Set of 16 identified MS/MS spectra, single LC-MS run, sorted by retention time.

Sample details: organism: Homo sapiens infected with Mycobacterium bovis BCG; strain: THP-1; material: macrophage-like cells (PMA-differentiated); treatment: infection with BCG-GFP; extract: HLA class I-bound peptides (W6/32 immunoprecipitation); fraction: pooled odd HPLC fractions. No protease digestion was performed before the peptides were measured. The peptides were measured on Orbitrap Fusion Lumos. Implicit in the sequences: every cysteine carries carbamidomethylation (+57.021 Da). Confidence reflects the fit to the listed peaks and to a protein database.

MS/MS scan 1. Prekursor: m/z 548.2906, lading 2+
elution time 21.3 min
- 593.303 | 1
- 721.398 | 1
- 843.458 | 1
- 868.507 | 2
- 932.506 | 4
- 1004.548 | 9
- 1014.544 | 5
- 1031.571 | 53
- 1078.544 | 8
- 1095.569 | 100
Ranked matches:
1. M(+15.99)ARKPSRAY - very likely
Interpreted peaks: 1095.569 = precursor, 843.458 = b7, 593.303 = y5, 721.398 = y6

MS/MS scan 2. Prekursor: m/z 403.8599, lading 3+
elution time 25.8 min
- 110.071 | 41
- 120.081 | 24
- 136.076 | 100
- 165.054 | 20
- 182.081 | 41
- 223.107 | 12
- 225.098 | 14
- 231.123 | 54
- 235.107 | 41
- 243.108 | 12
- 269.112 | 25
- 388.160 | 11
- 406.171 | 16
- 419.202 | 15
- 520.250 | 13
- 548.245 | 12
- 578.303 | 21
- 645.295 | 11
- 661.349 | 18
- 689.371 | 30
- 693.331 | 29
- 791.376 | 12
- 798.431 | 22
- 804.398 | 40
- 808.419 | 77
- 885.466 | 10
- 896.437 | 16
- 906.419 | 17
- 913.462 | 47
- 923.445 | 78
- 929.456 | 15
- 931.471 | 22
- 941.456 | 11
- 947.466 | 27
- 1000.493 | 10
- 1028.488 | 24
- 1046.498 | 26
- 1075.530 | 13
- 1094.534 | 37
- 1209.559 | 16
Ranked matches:
1. DFREQKHSY - near certain
Interpreted peaks: 136.076 = imm. Y, 923.445 = b7-H2O, 913.462 = a7, 182.081 = y1, 235.107 = a2, 110.071 = imm. H, 804.398 = b6, 1094.534 = y8, 947.466 = y7, 269.112 = y2, 120.081 = imm. F, 1028.488 = b8, 1209.559 = precursor, 406.171 = y3, 419.202 = b3, 929.456 = y7-H2O, 225.098 = int. HS, 520.250 = a4, 548.245 = b4, 645.295 = y5-NH3, 941.456 = b7, 388.160 = y3-H2O, 1000.493 = a8

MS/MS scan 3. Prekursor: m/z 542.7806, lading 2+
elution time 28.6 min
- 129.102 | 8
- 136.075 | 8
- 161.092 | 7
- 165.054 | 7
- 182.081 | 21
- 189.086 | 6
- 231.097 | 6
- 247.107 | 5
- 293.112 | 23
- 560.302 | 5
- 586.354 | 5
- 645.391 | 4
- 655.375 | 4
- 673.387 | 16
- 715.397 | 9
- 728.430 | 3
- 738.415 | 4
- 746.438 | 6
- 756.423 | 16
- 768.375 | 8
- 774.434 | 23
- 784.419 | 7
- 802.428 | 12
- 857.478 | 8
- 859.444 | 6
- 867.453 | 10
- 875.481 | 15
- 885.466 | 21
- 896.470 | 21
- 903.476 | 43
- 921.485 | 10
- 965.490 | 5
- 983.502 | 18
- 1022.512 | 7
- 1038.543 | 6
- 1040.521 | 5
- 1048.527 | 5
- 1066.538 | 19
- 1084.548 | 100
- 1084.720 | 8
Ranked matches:
1. TSKKDLTEY - near certain
Interpreted peaks: 1084.548 = precursor, 903.476 = b8, 774.434 = b7, 293.112 = y2-H2O, 885.466 = b8-H2O, 182.081 = y1, 896.470 = y7, 983.502 = y8, 673.387 = b6, 756.423 = b7-H2O, 875.481 = a8, 136.075 = imm. Y, 768.375 = y6, 161.092 = a2, 231.097 = int. TE, 189.086 = b2, 746.438 = a7, 965.490 = y8-H2O, 560.302 = b5, 645.391 = a6, 655.375 = b6-H2O

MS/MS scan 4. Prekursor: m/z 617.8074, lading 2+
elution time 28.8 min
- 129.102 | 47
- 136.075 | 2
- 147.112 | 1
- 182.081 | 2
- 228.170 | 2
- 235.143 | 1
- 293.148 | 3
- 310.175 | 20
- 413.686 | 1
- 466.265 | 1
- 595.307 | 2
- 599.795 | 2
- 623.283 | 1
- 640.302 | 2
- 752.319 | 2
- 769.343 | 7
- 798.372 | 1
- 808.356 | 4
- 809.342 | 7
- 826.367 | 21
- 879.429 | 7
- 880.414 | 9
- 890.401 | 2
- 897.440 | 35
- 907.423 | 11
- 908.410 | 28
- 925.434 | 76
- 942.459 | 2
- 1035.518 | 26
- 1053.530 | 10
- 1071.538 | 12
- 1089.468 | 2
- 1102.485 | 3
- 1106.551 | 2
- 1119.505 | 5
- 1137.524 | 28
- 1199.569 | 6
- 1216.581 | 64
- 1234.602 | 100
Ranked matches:
1. QPREEEGVKY - near certain
Interpreted peaks: 1234.602 = precursor, 925.434 = b8, 897.440 = a8, 908.410 = b8-NH3, 1035.518 = b9-H2O, 826.367 = b7, 310.175 = y2, 907.423 = b8-H2O, 1053.530 = b9, 809.342 = b7-NH3, 769.343 = b6, 808.356 = b7-H2O, 293.148 = y2-NH3, 640.302 = b5, 136.075 = imm. Y, 1106.551 = y9, 752.319 = b6-NH3, 182.081 = y1, 595.307 = y5, 228.170 = int. VK, 466.265 = y4, 623.283 = b5-NH3, 798.372 = a7, 413.686 = b7(2+)

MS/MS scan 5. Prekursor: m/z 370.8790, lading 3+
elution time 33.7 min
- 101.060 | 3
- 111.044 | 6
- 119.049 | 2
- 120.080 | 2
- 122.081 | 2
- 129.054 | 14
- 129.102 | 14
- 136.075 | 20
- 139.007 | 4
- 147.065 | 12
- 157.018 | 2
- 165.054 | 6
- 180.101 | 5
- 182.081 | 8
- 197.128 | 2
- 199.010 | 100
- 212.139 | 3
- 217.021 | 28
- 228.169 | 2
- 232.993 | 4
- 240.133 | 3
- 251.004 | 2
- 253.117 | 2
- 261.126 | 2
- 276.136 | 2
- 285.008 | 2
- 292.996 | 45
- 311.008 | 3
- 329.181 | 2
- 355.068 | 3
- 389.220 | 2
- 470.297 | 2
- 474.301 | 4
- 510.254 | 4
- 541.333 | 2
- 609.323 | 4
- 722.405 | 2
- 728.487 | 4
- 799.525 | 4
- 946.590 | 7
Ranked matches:
1. LM(+15.99)KIVKEAY - very likely
Interpreted peaks: 136.075 = imm. Y, 182.081 = y1, 609.323 = y5, 510.254 = y4, 197.128 = b2-CH4SO, 389.220 = b3, 261.126 = b2, 722.405 = y6, 253.117 = y2

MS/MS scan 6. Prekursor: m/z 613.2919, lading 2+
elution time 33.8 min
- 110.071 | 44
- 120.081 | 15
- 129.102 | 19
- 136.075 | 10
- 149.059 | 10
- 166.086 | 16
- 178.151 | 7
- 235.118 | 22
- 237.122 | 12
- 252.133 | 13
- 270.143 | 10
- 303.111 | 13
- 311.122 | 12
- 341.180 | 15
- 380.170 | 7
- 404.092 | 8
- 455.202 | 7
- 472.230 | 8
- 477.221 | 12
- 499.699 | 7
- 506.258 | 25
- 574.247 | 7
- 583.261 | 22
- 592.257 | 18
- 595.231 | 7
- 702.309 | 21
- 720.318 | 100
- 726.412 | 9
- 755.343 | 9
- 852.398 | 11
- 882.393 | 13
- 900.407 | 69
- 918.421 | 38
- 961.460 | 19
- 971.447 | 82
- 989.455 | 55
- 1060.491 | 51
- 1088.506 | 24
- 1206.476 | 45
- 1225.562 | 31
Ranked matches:
1. HPYGHQPTAAF - near certain
Interpreted peaks: 720.318 = b6, 971.447 = b9-H2O, 900.407 = b8-H2O, 989.455 = b9, 1060.491 = b10, 110.071 = imm. H, 918.421 = b8, 1225.562 = precursor, 506.258 = y5, 1088.506 = y10, 235.118 = b2, 583.261 = int. PYGHQ, 702.309 = b6-H2O, 961.460 = a9, 592.257 = b5, 166.086 = y1, 120.081 = imm. F, 341.180 = int. PTAA, 252.133 = int. PTA-H2O, 237.122 = y2, 270.143 = int. PTA, 136.075 = imm. Y, 574.247 = b5-H2O, 380.170 = b3-H2O, 455.202 = b4

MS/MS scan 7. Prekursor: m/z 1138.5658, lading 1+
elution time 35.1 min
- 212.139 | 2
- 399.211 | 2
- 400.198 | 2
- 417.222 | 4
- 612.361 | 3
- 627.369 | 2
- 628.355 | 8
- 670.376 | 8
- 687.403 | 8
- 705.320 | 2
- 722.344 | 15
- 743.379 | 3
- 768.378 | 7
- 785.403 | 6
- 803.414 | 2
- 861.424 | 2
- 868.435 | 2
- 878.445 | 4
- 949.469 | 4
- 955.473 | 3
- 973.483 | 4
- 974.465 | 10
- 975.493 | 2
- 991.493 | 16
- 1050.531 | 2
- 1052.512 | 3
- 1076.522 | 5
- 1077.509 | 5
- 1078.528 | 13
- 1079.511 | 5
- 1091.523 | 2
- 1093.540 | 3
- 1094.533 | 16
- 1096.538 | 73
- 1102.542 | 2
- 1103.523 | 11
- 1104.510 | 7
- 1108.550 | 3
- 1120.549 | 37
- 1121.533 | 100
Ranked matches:
1. YPRPRDTSF - near certain
Interpreted peaks: 1121.533 = precursor-NH3, 1120.549 = precursor-H2O, 722.344 = y6, 670.376 = b5, 768.378 = b6-NH3, 785.403 = b6, 417.222 = b3, 973.483 = b8, 878.445 = y7, 955.473 = b8-H2O, 705.320 = y6-NH3, 868.435 = b7-H2O, 861.424 = y7-NH3, 975.493 = y8

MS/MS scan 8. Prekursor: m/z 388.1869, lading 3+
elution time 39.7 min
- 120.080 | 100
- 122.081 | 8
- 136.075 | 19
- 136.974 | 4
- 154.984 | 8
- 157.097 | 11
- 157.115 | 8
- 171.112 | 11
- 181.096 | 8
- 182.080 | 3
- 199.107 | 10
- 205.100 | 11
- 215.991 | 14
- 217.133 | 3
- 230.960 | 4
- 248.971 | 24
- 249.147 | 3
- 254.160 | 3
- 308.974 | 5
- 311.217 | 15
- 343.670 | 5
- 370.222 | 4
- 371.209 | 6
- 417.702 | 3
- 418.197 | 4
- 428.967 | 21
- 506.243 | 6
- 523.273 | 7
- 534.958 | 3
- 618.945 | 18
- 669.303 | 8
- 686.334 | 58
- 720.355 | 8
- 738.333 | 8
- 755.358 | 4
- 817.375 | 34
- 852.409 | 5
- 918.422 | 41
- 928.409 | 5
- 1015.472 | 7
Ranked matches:
1. FPTMPRHNY - near certain
Interpreted peaks: 120.080 = imm. F, 686.334 = y5, 918.422 = y7, 817.375 = y6, 136.075 = imm. Y, 171.112 = int. PT-CO, 199.107 = int. PT, 720.355 = int. PTMPRH, 669.303 = y5-NH3, 181.096 = int. PT-H2O, 1015.472 = y8, 343.670 = y5(2+), 217.133 = a2, 182.080 = y1, 254.160 = int. PR

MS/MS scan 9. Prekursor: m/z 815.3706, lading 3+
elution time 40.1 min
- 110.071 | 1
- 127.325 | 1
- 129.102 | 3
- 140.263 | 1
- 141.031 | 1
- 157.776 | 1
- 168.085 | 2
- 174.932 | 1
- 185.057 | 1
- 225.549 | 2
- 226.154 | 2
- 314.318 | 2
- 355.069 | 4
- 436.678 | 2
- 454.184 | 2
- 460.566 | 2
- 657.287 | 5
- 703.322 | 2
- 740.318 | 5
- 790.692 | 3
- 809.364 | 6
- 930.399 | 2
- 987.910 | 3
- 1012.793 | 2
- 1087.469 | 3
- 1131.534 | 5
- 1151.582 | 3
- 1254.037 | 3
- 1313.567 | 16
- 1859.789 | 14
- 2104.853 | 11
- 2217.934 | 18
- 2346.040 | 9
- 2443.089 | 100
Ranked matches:
1. PKLMDHGQSHPEDIDMYSTRS - very likely
Interpreted peaks: 1313.567 = y11, 1859.789 = y16, 809.364 = precursor-H2O(3+), 657.287 = y11(2+), 1131.534 = b10, 740.318 = y19(3+), 1087.469 = y9, 987.910 = y17(2+), 930.399 = y16(2+), 226.154 = b2, 110.071 = imm. H

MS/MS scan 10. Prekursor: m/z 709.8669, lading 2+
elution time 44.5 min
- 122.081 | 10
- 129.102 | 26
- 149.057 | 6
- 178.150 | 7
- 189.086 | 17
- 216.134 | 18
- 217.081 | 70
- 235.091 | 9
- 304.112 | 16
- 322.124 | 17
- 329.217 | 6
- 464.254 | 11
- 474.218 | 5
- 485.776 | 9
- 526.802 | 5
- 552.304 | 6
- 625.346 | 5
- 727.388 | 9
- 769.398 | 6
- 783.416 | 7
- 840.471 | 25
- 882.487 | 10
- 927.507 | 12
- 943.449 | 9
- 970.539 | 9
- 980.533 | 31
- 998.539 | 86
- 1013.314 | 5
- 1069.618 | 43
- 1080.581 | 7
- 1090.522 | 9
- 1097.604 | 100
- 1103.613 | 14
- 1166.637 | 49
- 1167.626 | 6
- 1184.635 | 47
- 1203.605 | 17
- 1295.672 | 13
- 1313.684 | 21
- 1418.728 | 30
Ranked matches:
1. SKLFNHLSAVSES - near certain
Interpreted peaks: 1097.604 = b10, 998.539 = b9, 217.081 = y2-H2O, 1166.637 = b11-H2O, 1184.635 = b11, 1069.618 = a10, 980.533 = b9-H2O, 1418.728 = precursor, 840.471 = b7, 1313.684 = b12, 216.134 = b2, 322.124 = y3, 1203.605 = y11, 304.112 = y3-H2O, 1295.672 = b12-H2O, 927.507 = b8, 464.254 = b8(2+), 727.388 = b6, 943.449 = y9, 970.539 = a9, 235.091 = y2, 1090.522 = y10, 1080.581 = b10-NH3, 329.217 = b3, 1167.626 = b11-NH3, 474.218 = y5-H2O

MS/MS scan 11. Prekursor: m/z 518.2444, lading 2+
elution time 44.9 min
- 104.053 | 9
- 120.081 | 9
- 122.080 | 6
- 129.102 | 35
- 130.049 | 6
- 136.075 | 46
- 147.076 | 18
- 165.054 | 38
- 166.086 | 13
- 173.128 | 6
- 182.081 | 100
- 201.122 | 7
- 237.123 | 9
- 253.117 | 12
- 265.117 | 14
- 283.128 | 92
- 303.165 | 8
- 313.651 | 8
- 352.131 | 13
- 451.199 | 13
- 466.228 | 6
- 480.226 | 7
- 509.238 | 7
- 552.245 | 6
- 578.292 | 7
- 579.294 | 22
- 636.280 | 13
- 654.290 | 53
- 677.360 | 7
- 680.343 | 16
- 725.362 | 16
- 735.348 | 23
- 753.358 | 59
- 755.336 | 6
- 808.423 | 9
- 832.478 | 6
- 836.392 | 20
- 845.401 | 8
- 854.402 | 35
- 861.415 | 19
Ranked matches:
1. SSKYGMVTY - near certain
Interpreted peaks: 182.081 = y1, 283.128 = y2, 753.358 = b7, 654.290 = b6, 136.075 = imm. Y, 854.402 = b8, 735.348 = b7-H2O, 836.392 = b8-H2O, 861.415 = y7, 147.076 = a2, 725.362 = a7, 265.117 = y2-H2O, 636.280 = b6-H2O, 451.199 = int. YGMV, 352.131 = int. YGM, 104.053 = imm. M, 303.165 = b3, 201.122 = int. VT, 480.226 = int. KYGM, 509.238 = precursor-H2O(2+), 466.228 = b4, 552.245 = y5-H2O, 173.128 = int. VT-CO

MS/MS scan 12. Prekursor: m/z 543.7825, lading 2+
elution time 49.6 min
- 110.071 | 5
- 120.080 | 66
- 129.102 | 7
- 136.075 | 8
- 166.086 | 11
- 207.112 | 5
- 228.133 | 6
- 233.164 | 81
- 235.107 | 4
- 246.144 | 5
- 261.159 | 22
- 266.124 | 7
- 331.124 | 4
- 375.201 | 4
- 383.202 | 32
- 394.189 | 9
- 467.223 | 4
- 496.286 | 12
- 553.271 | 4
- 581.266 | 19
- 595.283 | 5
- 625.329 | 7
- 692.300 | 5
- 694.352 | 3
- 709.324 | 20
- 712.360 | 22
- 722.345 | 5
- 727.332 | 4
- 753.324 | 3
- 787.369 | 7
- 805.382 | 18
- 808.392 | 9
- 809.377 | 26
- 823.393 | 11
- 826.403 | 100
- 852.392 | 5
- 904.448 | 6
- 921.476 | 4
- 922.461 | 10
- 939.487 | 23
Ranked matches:
1. FLNSEIHQV - near certain
Interpreted peaks: 826.403 = y7, 233.164 = a2, 120.080 = imm. F, 383.202 = y3, 809.377 = y7-NH3, 939.487 = y8, 712.360 = y6, 261.159 = b2, 496.286 = y4, 922.461 = y8-NH3, 808.392 = y7-H2O, 625.329 = y5, 266.124 = int. HQ, 228.133 = y2-H2O, 246.144 = y2, 110.071 = imm. H, 921.476 = y8-H2O, 375.201 = b3, 331.124 = int. NSE, 467.223 = int. SEIH, 694.352 = y6-H2O

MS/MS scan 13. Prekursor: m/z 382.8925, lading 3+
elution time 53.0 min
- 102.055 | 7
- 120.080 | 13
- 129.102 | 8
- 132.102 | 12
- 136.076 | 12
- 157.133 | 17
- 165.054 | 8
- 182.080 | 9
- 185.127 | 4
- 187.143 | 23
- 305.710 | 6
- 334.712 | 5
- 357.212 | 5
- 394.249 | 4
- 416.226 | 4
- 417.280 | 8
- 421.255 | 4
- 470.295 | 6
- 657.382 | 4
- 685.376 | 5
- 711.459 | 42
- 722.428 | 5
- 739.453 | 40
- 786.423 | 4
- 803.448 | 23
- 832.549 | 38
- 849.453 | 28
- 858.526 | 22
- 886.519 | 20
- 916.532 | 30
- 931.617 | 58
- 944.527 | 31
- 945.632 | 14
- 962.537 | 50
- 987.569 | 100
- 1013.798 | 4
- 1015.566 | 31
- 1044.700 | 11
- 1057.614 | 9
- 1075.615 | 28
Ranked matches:
1. ALLRREFEL - near certain
Interpreted peaks: 987.569 = a8, 962.537 = y7, 711.459 = a6, 739.453 = b6, 1015.566 = b8, 944.527 = y7-H2O, 849.453 = y6, 1075.615 = y8, 858.526 = a7, 886.519 = b7, 157.133 = a2, 120.080 = imm. F, 132.102 = y1, 1057.614 = y8-H2O, 102.055 = imm. E, 305.710 = b5(2+), 722.428 = b6-NH3, 416.226 = y6-H2O(2+), 185.127 = b2

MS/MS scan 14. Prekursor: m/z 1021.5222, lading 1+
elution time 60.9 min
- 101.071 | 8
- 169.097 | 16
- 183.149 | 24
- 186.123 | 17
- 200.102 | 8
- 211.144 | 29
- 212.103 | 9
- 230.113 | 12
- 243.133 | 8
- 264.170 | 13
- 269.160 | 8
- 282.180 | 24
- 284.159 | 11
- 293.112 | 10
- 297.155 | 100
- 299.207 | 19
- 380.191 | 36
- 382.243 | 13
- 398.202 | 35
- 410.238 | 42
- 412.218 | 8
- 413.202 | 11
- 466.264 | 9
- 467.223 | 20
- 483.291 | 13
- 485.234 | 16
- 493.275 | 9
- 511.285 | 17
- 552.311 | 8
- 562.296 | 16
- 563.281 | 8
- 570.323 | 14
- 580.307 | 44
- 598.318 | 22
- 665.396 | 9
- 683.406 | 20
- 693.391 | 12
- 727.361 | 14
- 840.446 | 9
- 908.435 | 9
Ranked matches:
1. LPAQTSLEY - near certain
Interpreted peaks: 297.155 = int. PAQ, 580.307 = b6-H2O, 410.238 = b4, 398.202 = int. PAQT, 211.144 = b2, 183.149 = a2, 282.180 = b3, 598.318 = b6, 511.285 = b5, 485.234 = int. PAQTS, 570.323 = a6, 483.291 = a5, 382.243 = a4, 693.391 = b7-H2O, 293.112 = y2-H2O, 908.435 = y8, 493.275 = b5-H2O, 840.446 = b8, 101.071 = imm. Q

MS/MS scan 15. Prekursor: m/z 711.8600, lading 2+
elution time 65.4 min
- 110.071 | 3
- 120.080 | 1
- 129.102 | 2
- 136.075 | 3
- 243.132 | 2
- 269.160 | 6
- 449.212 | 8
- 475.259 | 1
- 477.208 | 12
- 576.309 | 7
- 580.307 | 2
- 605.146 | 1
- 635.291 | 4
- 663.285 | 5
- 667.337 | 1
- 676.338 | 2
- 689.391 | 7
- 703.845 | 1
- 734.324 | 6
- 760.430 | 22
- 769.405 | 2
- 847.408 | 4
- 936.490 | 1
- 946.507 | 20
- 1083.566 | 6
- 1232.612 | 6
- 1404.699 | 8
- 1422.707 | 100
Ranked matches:
1. (-17.03)-QLDHWALTQRTA - near certain
Interpreted peaks: 1422.707 = precursor, 760.430 = y7, 946.507 = y8, 477.208 = b4, 449.212 = a4, 689.391 = y6, 576.309 = y5, 1232.612 = b10, 734.324 = b6, 1083.566 = y9, 663.285 = b5, 635.291 = a5, 847.408 = b7, 110.071 = imm. H, 667.337 = b11(2+), 475.259 = y4

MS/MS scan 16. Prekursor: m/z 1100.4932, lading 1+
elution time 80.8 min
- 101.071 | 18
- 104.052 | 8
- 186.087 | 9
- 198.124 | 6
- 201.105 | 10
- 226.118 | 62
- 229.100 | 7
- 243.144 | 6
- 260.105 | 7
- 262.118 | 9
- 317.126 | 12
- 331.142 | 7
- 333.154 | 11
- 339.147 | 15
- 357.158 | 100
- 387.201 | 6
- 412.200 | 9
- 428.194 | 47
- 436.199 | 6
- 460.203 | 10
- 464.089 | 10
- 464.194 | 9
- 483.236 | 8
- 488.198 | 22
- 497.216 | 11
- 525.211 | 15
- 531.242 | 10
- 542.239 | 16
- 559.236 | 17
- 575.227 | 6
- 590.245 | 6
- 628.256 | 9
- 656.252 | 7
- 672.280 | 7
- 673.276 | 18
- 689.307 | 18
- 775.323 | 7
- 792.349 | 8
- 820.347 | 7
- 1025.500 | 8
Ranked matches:
1. MPQMANFVY - near certain
Interpreted peaks: 357.158 = b3, 428.194 = int. PQMA, 488.198 = b4, 673.276 = b6, 689.307 = int. PQMANF, 101.071 = imm. Q, 559.236 = b5, 542.239 = int. PQMAN, 317.126 = int. MAN, 333.154 = int. ANF, 460.203 = a4, 531.242 = a5, 201.105 = a2, 464.194 = int. MANF, 104.052 = imm. M, 792.349 = a7, 331.142 = int. QMA, 820.347 = b7, 656.252 = b6-NH3, 229.100 = b2